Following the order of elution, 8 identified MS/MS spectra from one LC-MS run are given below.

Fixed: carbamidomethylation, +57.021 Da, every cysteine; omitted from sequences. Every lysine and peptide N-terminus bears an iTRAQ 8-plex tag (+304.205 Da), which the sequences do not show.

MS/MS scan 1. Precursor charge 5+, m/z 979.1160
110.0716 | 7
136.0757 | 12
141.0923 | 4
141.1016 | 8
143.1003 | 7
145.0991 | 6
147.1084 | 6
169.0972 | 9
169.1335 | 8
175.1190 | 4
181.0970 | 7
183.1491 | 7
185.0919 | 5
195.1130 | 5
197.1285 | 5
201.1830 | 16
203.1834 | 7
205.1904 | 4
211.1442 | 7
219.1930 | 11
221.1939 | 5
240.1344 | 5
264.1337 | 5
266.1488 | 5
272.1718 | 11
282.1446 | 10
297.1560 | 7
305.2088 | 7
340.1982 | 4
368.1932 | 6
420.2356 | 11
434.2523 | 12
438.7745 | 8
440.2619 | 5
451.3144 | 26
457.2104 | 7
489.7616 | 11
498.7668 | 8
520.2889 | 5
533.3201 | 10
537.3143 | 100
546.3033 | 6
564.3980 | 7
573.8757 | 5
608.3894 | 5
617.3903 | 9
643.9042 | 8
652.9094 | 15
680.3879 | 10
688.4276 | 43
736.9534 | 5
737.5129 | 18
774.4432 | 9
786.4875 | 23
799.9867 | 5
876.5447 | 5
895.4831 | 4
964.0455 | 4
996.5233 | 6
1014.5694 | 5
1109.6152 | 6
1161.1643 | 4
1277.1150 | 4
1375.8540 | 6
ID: DLFSQTLYTVSVSAVHDEGESPPVTAQETTRPVPAPTNLK selected as M+1
Probability: 90%
Molecular formula: C202[13C]14H345N55[15N]2O71; Explained intensity: 27%; Source protein: Collagen alpha-1(XII) chain (COL12A1, Q99715); Taxon: Homo sapiens; Neutral mass: 4890.544 Da (M+1 peak); Residues the ladder does not order: S4-Q5, Y8-S21, P22-V24, A26-E28, T29-A35, P36-N38
Assigned peaks: [(110.0716, "Imm-H"), (136.0757, "Imm-Y"), (264.1337, "internal-SPP-H2O"), (266.1488, "internal-PAP"), (282.1446, "internal-SPP"), (305.2088, "tag ion"), (420.2356, "b1+"), (438.7745, "y5++"), (451.3144, "y1+"), (533.3201, "b2+"), (564.3980, "y2+"), (680.3879, "b3+"), (774.4432, "y19+++"), (799.9867, "y12++"), (876.5447, "y5+"), (895.4831, "b5+"), (964.0455, "y15++"), (996.5233, "b6+"), (1014.5694, "y16++"), (1109.6152, "b7+"), (1161.1643, "y19++"), (1277.1150, "b21-NH3++")]

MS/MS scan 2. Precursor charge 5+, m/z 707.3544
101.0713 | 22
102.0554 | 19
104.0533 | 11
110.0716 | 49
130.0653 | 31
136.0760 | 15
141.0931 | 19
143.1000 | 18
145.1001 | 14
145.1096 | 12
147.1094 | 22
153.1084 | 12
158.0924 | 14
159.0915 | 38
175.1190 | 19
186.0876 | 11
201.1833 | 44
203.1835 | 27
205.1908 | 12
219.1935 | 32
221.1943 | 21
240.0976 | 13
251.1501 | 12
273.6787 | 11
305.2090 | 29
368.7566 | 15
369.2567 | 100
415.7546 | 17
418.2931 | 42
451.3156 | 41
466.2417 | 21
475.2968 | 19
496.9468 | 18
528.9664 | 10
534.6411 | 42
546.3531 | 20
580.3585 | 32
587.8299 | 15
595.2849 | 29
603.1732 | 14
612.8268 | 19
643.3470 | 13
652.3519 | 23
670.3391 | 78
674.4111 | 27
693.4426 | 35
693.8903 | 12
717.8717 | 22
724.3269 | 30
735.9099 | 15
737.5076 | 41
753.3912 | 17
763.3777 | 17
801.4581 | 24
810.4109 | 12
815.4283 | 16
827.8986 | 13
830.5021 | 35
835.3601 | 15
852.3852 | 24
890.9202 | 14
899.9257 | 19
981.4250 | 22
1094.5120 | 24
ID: KPDCDDWESGLNAMECALHLEK selected as M+2
Probability: 98%
Molecular formula: C130[13C]21H240N39[15N]3O48S3; Explained intensity: 51%; Source protein: Ferritin heavy chain (FTH1, P02794); Taxon: Homo sapiens; Neutral mass: 3531.736 Da (M+2 peak); Residues the ladder does not order: P2-D3, C4-D5, S9-G10, C16-L18
Assigned peaks: [(102.0554, "Imm-E"), (104.0533, "Imm-M"), (110.0716, "Imm-H"), (158.0924, "internal-NA-CO"), (159.0915, "Imm-W"), (186.0876, "internal-NA"), (251.1501, "internal-LH"), (305.2090, "tag ion"), (369.2567, "b1++"), (415.7546, "y4++"), (451.3156, "y1+"), (475.2968, "b3++"), (580.3585, "y2+"), (587.8299, "y7++"), (603.1732, "internal-PDCDD"), (612.8268, "b5++"), (643.3470, "y8-H2O++"), (652.3519, "y8++"), (670.3391, "b6++"), (693.4426, "y3+"), (717.8717, "y9++"), (737.5076, "b1+"), (753.3912, "y10++"), (763.3777, "b7++"), (810.4109, "y11++"), (827.8986, "b8++"), (830.5021, "y4+"), (890.9202, "b10-H2O++"), (899.9257, "b10++")]

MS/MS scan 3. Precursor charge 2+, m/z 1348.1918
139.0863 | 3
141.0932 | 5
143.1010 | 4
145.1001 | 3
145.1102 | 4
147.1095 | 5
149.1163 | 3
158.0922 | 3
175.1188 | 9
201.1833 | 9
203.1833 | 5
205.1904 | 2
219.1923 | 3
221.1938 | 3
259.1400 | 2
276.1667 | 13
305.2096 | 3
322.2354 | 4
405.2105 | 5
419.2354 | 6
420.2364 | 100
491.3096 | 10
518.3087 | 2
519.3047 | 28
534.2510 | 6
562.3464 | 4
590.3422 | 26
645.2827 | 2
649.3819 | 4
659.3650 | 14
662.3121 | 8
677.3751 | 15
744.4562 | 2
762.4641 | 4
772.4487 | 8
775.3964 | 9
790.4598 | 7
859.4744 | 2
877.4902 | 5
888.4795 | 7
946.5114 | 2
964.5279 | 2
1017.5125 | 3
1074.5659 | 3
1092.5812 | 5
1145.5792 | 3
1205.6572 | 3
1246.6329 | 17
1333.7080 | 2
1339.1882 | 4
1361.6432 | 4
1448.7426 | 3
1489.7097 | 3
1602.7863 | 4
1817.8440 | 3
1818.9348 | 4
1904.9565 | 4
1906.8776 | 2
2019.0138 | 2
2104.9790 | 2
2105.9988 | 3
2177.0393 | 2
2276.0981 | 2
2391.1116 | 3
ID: DVASLSSQLQDTQELLQEETR selected as M+1
Probability: 99%
Molecular formula: C105[13C]7H188N31[15N]O44; Explained intensity: 81%; Source protein: Myosin-11 (MYH11, P35749); Taxon: Homo sapiens; Neutral mass: 2694.369 Da (M+1 peak); Residues the ladder does not order: none
Assigned peaks: [(158.0922, "y1-NH3+"), (175.1188, "y1+"), (259.1400, "y2-NH3+"), (276.1667, "y2+"), (305.2096, "tag ion"), (405.2105, "y3+"), (420.2364, "b1+"), (491.3096, "a2+"), (519.3047, "b2+"), (534.2510, "y4+"), (562.3464, "a3+"), (590.3422, "b3+"), (645.2827, "y5-NH3+"), (649.3819, "a4+"), (659.3650, "b4-H2O+"), (662.3121, "y5+"), (677.3751, "b4+"), (762.4641, "a5+"), (772.4487, "b5-H2O+"), (775.3964, "y6+"), (790.4598, "b5+"), (859.4744, "b6-H2O+"), (877.4902, "b6+"), (888.4795, "y7+"), (946.5114, "b7-H2O+"), (964.5279, "b7+"), (1017.5125, "y8+"), (1074.5659, "b8-H2O+"), (1092.5812, "b8+"), (1145.5792, "y9+"), (1205.6572, "b9+"), (1246.6329, "y10+"), (1333.7080, "b10+"), (1339.1882, "precursor-NH3++"), (1361.6432, "y11+"), (1448.7426, "b11+"), (1489.7097, "y12+"), (1602.7863, "y13+"), (1904.9565, "y16+")]

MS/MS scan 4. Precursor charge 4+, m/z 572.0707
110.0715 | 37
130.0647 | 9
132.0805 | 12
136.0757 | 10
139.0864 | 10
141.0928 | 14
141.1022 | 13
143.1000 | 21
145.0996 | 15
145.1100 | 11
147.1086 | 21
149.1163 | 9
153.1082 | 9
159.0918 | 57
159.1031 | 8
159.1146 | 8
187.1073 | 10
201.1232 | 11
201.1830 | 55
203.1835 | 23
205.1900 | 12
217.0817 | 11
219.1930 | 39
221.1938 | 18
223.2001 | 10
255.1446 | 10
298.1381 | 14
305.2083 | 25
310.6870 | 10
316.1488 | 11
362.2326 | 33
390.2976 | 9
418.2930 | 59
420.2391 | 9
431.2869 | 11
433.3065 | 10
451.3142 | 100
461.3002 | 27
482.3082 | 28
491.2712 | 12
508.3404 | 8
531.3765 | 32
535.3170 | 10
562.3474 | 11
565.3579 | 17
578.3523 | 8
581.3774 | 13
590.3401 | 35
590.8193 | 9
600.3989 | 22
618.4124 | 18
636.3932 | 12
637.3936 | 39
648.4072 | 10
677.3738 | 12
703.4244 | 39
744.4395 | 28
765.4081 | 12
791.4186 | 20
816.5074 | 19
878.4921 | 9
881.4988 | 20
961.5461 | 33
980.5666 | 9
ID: GVTDNVVDTVVHYVPLPR selected as M+1
Probability: 99%
Molecular formula: C96[13C]7H166N27[15N]O30; Explained intensity: 23%; Source protein: Perilipin-1 (PLIN1, O60240); Taxon: Homo sapiens; Neutral mass: 2284.254 Da (M+1 peak); Residues the ladder does not order: V6-V10, P15-R18
Assigned peaks: [(110.0715, "Imm-H"), (136.0757, "Imm-Y"), (255.1446, "y2-NH3+"), (298.1381, "internal-VTD-H2O"), (316.1488, "internal-VTD"), (362.2326, "b1+"), (433.3065, "a2+"), (461.3002, "b2+"), (482.3082, "y4+"), (562.3474, "b3+"), (581.3774, "y5+"), (677.3738, "b4+"), (744.4395, "y6+"), (791.4186, "b5+"), (881.4988, "y7+"), (980.5666, "y8+")]

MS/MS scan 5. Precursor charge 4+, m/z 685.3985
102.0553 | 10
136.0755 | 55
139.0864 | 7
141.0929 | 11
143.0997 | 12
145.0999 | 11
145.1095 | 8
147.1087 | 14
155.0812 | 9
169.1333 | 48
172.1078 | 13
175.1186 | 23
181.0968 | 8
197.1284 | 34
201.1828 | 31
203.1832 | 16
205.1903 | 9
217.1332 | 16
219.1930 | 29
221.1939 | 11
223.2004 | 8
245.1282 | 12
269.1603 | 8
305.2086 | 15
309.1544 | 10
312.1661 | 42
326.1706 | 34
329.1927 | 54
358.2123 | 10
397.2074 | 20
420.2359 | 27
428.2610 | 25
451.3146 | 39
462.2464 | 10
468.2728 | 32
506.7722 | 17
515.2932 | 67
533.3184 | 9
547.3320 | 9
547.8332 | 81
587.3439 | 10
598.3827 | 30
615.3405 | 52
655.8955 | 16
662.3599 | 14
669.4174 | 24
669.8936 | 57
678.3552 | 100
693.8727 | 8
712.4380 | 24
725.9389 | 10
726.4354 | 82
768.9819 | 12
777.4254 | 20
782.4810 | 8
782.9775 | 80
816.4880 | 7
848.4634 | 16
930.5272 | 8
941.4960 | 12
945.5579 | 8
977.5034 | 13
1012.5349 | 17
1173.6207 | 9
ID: DLEKPFLLPVEAVYSVPGR selected as M+1
Probability: 99%
Molecular formula: C114[13C]14H205N29[15N]2O34; Explained intensity: 64%; Source protein: Elongation factor Tu, mitochondrial (TUFM, P49411); Taxon: Homo sapiens; Neutral mass: 2737.565 Da (M+1 peak); Residues the ladder does not order: P5-F6, P9-V10, P17-G18
Assigned peaks: [(102.0553, "Imm-E"), (136.0755, "Imm-Y"), (155.0812, "internal-PG"), (169.1333, "internal-PV-CO"), (175.1186, "y1+"), (197.1284, "internal-PV"), (217.1332, "internal-PF-CO"), (245.1282, "internal-PF"), (305.2086, "tag ion"), (312.1661, "y3-NH3+"), (326.1706, "internal-PVE"), (329.1927, "y3+"), (358.2123, "internal-PFL"), (397.2074, "internal-PVEA"), (420.2359, "b1+"), (428.2610, "y4+"), (515.2932, "y5+"), (533.3184, "b2+"), (547.8332, "b4++"), (662.3599, "b3+"), (669.8936, "b6++"), (678.3552, "y6+"), (726.4354, "b7++"), (777.4254, "y7+"), (782.9775, "b8++"), (848.4634, "y8+"), (945.5579, "b11++"), (977.5034, "y9+"), (1173.6207, "y11+")]

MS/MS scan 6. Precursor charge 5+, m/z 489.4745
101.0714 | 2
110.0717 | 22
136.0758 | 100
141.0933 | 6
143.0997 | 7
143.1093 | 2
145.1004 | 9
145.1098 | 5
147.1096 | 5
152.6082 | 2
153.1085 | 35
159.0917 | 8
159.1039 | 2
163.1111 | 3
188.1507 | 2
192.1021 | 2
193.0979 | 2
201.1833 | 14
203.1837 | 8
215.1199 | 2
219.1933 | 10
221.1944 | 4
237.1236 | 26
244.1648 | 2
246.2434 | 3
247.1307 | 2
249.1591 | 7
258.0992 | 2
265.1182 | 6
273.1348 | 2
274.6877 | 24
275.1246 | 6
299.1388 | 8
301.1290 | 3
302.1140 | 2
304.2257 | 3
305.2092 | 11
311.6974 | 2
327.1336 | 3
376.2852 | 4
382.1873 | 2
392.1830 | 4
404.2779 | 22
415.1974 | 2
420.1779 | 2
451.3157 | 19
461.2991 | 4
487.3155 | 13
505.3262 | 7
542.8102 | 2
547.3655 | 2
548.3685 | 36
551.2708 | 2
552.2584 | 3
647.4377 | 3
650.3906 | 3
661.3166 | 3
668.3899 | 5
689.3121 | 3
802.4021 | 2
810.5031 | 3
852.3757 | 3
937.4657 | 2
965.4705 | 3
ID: VTYYLDWIHHYVPK selected as M+1
Probability: 99%
Molecular formula: C105[13C]14H172N26[15N]2O27; Explained intensity: 66%; Neutral mass: 2442.336 Da (M+1 peak); Residues the ladder does not order: Y4-I8
Assigned peaks: [(110.0717, "Imm-H"), (136.0758, "Imm-Y"), (159.0917, "Imm-W"), (237.1236, "internal-TY-CO"), (247.1307, "internal-HH-CO"), (265.1182, "internal-TY"), (273.1348, "internal-HY-CO"), (274.6877, "y2++"), (275.1246, "internal-HH"), (299.1388, "internal-YY-CO"), (301.1290, "internal-HY"), (302.1140, "internal-DW"), (305.2092, "tag ion"), (327.1336, "internal-YY"), (376.2852, "a1+"), (404.2779, "b1+"), (415.1974, "internal-LDW"), (451.3157, "y1+"), (487.3155, "b2-H2O+"), (505.3262, "b2+"), (542.8102, "y6++"), (548.3685, "y2+"), (551.2708, "internal-IHHY"), (647.4377, "y3+"), (668.3899, "b3+"), (810.5031, "y4+")]

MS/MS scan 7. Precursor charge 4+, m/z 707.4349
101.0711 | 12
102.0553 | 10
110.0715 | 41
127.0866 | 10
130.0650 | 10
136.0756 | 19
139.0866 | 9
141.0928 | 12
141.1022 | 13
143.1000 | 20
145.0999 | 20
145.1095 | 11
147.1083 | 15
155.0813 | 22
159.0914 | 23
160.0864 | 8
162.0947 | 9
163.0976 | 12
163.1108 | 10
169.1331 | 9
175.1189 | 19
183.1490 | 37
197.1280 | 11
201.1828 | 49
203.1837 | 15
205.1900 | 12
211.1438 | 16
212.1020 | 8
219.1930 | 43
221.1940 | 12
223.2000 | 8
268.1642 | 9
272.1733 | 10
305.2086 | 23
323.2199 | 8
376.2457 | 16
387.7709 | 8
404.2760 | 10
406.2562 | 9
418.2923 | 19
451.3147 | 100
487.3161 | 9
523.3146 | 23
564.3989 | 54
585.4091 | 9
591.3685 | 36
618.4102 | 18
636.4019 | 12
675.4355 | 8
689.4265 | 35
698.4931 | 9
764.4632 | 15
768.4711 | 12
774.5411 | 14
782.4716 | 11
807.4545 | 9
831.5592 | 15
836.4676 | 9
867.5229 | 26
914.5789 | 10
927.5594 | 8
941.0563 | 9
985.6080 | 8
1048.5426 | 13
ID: TTIEKPVWLGFLGPIIK selected as M+2
Probability: 90%
Molecular formula: C115[13C]21H222N29[15N]3O31; Explained intensity: 35%; Source protein: Ceruloplasmin (CP, P00450); Taxon: Homo sapiens; Neutral mass: 2825.710 Da (M+2 peak); Residues the ladder does not order: T2-K5, P6-V7, L9-G10, P14-I15
Assigned peaks: [(102.0553, "Imm-E"), (159.0914, "Imm-W"), (268.1642, "internal-LGP"), (305.2086, "tag ion"), (387.7709, "y4++"), (406.2562, "b1+"), (451.3147, "y1+"), (564.3989, "y2+"), (591.3685, "b5++"), (675.4355, "internal-IEK"), (689.4265, "b7++"), (774.5411, "y4+"), (782.4716, "b8++"), (831.5592, "y5+"), (867.5229, "b10++"), (941.0563, "b11++")]

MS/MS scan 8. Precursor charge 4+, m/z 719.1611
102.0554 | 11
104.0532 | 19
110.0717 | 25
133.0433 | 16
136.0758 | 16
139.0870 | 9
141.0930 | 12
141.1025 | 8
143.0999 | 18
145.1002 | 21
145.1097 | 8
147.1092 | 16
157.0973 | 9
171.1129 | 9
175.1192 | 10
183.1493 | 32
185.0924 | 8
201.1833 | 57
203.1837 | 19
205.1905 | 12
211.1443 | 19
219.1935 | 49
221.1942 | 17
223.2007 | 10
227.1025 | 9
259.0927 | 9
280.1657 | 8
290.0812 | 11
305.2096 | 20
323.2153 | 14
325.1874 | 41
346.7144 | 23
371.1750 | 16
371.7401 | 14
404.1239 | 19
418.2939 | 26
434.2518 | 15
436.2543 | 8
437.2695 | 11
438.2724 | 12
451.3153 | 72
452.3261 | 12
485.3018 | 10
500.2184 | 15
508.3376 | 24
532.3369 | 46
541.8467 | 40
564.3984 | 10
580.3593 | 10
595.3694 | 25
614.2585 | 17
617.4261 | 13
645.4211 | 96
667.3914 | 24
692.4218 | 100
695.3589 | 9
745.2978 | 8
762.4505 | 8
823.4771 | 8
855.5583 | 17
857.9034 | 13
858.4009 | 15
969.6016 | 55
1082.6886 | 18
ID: LNLPINIIGLAPLCENMPSGK selected as M+1
Probability: 95%
Molecular formula: C114[13C]14H218N32[15N]2O35S2; Explained intensity: 59%; Source protein: Cytosol aminopeptidase (LAP3, P28838); Taxon: Homo sapiens; Neutral mass: 2872.615 Da (M+1 peak); Residues the ladder does not order: P4-I5, I8-M17
Assigned peaks: [(102.0554, "Imm-E"), (104.0532, "Imm-M"), (133.0433, "Imm-C(cam)"), (157.0973, "internal-PS-CO"), (171.1129, "internal-IG"), (183.1493, "internal-LP-CO"), (185.0924, "internal-PS"), (211.1443, "internal-LP"), (290.0812, "internal-CE"), (305.2096, "tag ion"), (325.1874, "internal-NLP"), (346.7144, "y4++"), (371.1750, "internal-PLC"), (404.1239, "internal-CEN"), (418.2939, "b1+"), (438.2724, "internal-NLPI"), (451.3153, "y1+"), (500.2184, "internal-PLCE"), (508.3376, "y2+"), (532.3369, "b2+"), (595.3694, "y3+"), (614.2585, "internal-PLCEN"), (617.4261, "a3+"), (645.4211, "b3+"), (692.4218, "y4+"), (745.2978, "internal-PLCENM"), (855.5583, "b5+"), (969.6016, "b6+"), (1082.6886, "b7+")]

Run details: The origin of the sample is Homo sapiens. The study looks for proteins that differ in uterosacral ligament connective tissue between women with pelvic organ prolapse and control women. Tissue from four prolapse patients and four controls was labelled with iTRAQ, and the labelled samples were pooled and analysed together; candidates were checked by western blot. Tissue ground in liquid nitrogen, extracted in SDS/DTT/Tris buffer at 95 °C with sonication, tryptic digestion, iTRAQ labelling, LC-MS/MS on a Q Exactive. Sample conditions: material: uterosacral ligament connective tissue. For digestion, trypsin was used. Spectra were acquired on Q Exactive.